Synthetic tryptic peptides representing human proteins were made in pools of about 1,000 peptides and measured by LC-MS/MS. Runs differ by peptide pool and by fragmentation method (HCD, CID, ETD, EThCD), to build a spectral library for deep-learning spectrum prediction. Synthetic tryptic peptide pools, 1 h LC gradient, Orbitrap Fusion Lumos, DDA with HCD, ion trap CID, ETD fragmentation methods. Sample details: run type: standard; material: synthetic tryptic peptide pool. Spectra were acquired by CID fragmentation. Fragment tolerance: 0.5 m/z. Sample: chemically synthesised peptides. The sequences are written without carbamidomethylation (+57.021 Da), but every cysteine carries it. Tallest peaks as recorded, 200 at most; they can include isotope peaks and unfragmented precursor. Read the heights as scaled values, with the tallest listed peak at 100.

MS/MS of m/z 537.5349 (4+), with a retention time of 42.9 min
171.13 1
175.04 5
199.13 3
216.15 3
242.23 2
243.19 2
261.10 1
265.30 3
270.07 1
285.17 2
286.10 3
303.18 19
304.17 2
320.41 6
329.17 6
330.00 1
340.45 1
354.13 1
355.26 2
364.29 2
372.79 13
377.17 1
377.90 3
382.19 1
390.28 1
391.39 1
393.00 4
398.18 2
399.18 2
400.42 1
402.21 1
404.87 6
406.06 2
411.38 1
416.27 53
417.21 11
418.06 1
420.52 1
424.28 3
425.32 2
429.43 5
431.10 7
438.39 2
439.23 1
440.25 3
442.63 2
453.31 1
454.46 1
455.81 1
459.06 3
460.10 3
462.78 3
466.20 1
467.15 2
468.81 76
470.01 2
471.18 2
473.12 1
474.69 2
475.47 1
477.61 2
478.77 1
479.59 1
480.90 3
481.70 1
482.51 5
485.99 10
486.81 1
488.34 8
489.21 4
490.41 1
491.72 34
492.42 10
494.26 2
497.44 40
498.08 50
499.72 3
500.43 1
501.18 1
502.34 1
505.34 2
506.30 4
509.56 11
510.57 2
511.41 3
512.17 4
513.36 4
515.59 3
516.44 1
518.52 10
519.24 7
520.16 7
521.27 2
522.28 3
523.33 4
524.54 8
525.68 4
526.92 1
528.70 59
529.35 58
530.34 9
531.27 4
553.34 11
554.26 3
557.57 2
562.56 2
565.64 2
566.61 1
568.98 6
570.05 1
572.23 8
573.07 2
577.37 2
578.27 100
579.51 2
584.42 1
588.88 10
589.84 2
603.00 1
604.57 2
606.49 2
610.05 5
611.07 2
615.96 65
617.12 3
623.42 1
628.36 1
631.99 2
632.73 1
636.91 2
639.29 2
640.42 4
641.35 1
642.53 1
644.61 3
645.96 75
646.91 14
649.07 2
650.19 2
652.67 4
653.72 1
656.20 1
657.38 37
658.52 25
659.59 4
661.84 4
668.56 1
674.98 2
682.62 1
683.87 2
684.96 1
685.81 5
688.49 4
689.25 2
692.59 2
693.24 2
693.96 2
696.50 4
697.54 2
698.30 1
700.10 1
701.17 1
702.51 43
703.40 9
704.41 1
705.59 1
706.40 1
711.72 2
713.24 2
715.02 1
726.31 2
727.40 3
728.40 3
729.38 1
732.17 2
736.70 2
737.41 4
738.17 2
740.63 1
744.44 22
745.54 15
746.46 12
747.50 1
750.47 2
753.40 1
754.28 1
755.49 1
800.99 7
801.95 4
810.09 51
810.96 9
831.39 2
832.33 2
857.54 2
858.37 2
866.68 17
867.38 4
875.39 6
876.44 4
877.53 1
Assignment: HCSANHTALIANLSQILQR
Probability correct: 99%
Competing matches: -
Modified residues: only the fixed ones
Elemental formula: C90H151N31O28S
Monoisotopic mass: 2146.1066 Da
Mass error: +1.8 ppm
Explained intensity: 49%
Bonds covered: 9 of 18
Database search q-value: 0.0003
Marked peaks:
y10++ or b16+++ 578.27
b13+++ 468.81
b12++ 645.96
b17+++ 615.96
y4 529.35
y3 416.27
b15++ 810.09
b13++ 702.51
y5 657.38
y6 744.44
y2 303.18
b16++ 866.68
y6++ 372.79
b10++ 553.34
y3 M+1 417.21
b11++ 588.88
y4 M+1 530.34
y1 175.04